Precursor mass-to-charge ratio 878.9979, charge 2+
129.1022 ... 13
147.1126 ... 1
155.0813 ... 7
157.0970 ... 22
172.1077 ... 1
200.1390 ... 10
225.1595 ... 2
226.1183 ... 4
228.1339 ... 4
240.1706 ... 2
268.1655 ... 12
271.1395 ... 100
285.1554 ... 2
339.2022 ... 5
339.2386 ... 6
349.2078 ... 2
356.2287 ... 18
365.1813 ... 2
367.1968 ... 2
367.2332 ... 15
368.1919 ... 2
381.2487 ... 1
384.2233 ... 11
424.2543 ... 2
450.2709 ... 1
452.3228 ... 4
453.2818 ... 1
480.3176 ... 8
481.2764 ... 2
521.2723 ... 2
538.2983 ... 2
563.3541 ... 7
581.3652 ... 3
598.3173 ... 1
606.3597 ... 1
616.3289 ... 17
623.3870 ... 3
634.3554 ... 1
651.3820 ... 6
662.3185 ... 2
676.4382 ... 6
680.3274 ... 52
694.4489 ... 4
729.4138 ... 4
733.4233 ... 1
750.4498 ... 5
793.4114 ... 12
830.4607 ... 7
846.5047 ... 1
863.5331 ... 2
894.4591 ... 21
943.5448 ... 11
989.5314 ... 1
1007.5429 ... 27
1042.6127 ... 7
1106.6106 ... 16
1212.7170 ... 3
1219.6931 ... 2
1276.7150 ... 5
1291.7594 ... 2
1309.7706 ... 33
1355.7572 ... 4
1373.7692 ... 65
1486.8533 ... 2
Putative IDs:
  GVNLPGLVLTLPSM[+15.9949]TTK (0.99)
Explained intensity: 91%
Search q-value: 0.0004
Protein match: Pyruvate kinase 1 (pyk1, Q55863)
Location: 170-186
Neutral mass: 1755.981 Da
Peak annotations:
b3+ 271.1395
y13+ 1373.7692
y6+ 680.3274
y13-CH4SO+ 1309.7706
y9+ 1007.5429
b2+ 157.0970
y8+ 894.4591
a4+ 356.2287
y6-CH4SO+ 616.3289
y10+ 1106.6106
internal PGLV 367.2332
a2+ 129.1022
internal LPG 268.1655
y7+ 793.4114
b4+ 384.2233
y9-CH4SO+ 943.5448
internal NL-CO 200.1390
internal PGLVL 480.3176
y10-CH4SO+ 1042.6127
y8-CH4SO+ 830.4607
internal PG 155.0813
b7+ 651.3820
b8+ 750.4498
y12+ 1276.7150
y7-CH4SO+ 729.4138
internal NL 228.1339
y13-H2O+ 1355.7572
internal PGLVLT 581.3652
y12-CH4SO+ 1212.7170
a7+ 623.3870
y11+ 1219.6931
b5+ 481.2764
internal VNLP 424.2543
y6-H2O+ 662.3185
b6-NH3+ 521.2723
b6+ 538.2983
b9+ 863.5331
b4-NH3+ 367.1968
y3+ 349.2078
y14+ 1486.8533
y9-H2O+ 989.5314
b9-NH3+ 846.5047
b8-NH3+ 733.4233
internal LPGL 381.2487
y1+ 147.1126
b7-NH3+ 634.3554
a5+ 453.2818

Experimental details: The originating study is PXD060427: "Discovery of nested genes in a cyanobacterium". The material is from Synechocystis sp. PCC 6803. Sample details: strain: PCC 6803; material: cells; genotype: wild type with plasmid pVZ322S expressing Chr1_116115-3xFLAG; treatment: bait: Chr1_116115-3xFLAG; time: 24 h after rhamnose induction; medium: CD medium (high-density cultivation); extract: anti-FLAG co-immunoprecipitation eluate. The proteins were cleaved with trypsin. Mass spectrometer used: Q Exactive HF. Processing: isotope clusters collapsed and converted to charge 1; other peaks left as measured.